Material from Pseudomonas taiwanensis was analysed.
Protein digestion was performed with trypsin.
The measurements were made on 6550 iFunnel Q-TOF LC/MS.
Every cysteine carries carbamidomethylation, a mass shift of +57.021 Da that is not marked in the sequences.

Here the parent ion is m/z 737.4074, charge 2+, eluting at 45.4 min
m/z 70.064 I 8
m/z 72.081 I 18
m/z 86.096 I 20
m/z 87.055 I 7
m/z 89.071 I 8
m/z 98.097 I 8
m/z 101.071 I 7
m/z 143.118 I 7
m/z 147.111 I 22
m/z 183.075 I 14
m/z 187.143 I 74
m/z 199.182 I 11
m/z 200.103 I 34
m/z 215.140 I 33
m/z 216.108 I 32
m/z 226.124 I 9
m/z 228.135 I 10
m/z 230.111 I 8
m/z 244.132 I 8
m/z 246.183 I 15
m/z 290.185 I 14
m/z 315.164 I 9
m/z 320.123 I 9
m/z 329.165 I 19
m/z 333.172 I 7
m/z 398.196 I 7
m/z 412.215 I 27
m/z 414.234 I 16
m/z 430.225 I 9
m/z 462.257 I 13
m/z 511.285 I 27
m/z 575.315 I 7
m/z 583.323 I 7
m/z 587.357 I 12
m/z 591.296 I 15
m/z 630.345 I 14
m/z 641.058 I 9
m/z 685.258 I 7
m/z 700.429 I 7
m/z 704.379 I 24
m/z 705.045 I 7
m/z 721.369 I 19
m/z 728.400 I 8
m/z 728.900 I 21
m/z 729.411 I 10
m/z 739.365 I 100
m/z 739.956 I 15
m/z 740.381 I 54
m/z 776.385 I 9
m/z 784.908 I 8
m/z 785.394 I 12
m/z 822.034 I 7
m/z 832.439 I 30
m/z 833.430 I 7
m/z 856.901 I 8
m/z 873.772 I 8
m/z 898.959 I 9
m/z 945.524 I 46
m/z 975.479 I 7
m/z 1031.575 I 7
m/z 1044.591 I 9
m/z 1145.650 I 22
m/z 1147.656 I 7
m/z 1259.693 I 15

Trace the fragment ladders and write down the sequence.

For precursor m/z 737.4074 and charge 2+: neutral mass 1472.800 Da.

y ladder as read from the C-terminus, with water plus a proton (19.018) as the base:
y1 147.111: +128.093 = K
y2 246.183: +99.072 = V
y4 462.257: +216.074 = tentatively D + T, or E + S, order unknown
y5 591.296: +129.039 = E
y6 704.379: +113.083 = L/I
y7 832.439: +128.060 = Q
y8 945.524: +113.085 = L/I
y9 1044.591: +99.067 = V
y10 1145.650: +101.059 = T
y11 1259.693: +114.043 = N
Step from the last y ion to MH+: 214.11 = tentatively D + V, or L/I + T, order unknown

Here is the b series, read from the N-terminus and starting from a proton (1.007):
b2 215.140: +214.133 = tentatively L/I + T, order unknown
b4 430.225: +215.085 = tentatively N + T, or Q + S, order unknown

The steps fix <gap 214.133>NTVLQLE<gap 216.074>VK, where a mass stands for residues that they leave open. Any L could be I.

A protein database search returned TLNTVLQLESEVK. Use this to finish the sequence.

TL weighs 214.132, for the gap of 214.133.
SE weighs 216.075, for the gap of 216.074.
The peptide's calculated mass is 1472.809 Da.

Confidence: 0.99
Matched peaks:
V immonium	72.081
L/I immonium	86.096
N immonium	87.055
Q immonium	101.071
y1	147.111
a2	187.143
b2	215.140
internal-LN	228.135
y2	246.183
internal-NTV	315.164
b4-H2O	412.215
b4	430.225
y4	462.257
b5-H2O	511.285
y5	591.296
y11 2+	630.345
y6	704.379
parent-H2O 2+	728.400
parent-NH3 2+	728.900
y7	832.439
y8	945.524
y9	1044.591
y10	1145.650
y11	1259.693